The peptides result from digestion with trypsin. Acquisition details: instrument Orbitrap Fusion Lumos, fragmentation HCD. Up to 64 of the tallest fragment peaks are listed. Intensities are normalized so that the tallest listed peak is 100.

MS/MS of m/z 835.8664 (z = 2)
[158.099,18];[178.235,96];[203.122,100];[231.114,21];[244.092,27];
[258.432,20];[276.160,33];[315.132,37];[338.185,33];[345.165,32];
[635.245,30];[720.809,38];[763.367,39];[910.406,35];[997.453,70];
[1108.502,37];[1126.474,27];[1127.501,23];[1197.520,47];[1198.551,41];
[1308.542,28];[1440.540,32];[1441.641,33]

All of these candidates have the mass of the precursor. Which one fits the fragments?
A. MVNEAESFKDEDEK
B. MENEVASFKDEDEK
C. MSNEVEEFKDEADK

Candidate A. Tally of matched b and y ions: 9 for A, 4 for B and 0 for C.

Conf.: very strong, 99%
Peak assignments: y2 +EK at 276.16 | y5 +DED at 635.25 | y7 +FK at 910.41 | y8 +S at 997.45 | y9 +E at 1126.47 | y10 +A at 1197.52 | y12²⁺ +NE at 720.81 | b2 +MV at 231.11 | b3 +N at 345.17 | y11-H2O at 1308.54 | a2 at 203.12 | int(NE) at 244.09